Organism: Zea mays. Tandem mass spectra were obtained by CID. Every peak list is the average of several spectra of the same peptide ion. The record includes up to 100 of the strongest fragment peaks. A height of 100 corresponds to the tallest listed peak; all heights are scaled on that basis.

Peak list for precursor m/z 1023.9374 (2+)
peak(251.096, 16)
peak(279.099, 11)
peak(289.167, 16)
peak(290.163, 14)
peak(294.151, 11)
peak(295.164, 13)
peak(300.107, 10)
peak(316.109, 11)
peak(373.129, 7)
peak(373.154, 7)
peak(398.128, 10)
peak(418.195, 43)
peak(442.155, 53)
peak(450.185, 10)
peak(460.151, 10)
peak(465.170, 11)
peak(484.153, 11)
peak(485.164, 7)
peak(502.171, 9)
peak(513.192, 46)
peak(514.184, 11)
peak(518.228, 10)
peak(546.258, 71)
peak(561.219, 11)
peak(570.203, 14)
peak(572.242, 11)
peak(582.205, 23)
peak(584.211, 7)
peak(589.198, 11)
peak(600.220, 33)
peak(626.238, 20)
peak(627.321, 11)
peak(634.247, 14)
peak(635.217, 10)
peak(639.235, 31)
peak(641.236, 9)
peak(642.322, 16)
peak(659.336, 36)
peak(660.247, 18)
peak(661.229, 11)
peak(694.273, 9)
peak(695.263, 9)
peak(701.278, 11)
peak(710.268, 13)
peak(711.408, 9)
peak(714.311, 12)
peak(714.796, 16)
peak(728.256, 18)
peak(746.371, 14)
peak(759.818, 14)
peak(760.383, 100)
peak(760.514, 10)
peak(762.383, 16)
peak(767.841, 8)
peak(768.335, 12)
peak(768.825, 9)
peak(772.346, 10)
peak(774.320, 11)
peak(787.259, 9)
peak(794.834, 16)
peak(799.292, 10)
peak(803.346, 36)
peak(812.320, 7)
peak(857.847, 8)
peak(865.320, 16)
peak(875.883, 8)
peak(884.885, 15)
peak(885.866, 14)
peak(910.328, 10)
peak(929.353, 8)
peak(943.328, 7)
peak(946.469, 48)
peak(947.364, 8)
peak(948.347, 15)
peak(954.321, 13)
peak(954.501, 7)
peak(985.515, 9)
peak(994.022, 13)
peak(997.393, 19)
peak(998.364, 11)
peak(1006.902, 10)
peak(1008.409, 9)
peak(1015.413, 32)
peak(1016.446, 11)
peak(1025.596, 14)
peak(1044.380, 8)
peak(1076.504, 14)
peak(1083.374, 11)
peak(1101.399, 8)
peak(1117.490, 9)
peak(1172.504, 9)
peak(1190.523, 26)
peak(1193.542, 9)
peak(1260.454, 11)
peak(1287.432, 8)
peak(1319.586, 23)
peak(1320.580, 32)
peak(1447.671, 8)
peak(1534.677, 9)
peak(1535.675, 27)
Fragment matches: 289.167: y2 +NR, 418.195: y3 +E, 546.258: y4 +Q, 659.336: y5 +L, 760.383: y6 +T, 946.469: y7 +W, 1190.523: y9 +DE, 1319.586: y10 +E, 1447.671: y12 +GA, 1534.677: y13 +S, 767.841: y13^2, 803.346: y14^2 +A, 884.885: y15^2 +Y, 279.099: b2 +DY, 442.155: b3 +Y, 513.192: b4 +A, 600.220: b5 +S, 728.256: b7 +GA, 1101.399: b10 +EDE, 1287.432: b11 +W, 642.322: y5-NH3, 1172.504: y9-H2O, 794.834: y14-NH3^2, 875.883: y15-H2O^2, 582.205: b5-H2O, 639.235: b6-H2O, 710.268: b7-H2O, 954.321: b9-H2O, 1083.374: b10-H2O, 251.096: a2, 1015.413: parent-NH3^2, 316.109: internal-AED, 373.129: internal-GAED, 768.335: y13^2 13C, 768.825: y13^2 13C2, 1320.580: y10 13C
Ranked matches:
  DYYASGAEDEWTLQENR (0.99)
Modifications: none; Molecular formula: C88H123N23O34; Share of listed intensity explained: 55%; Bond coverage: 12 of 16; Organism: Zea mays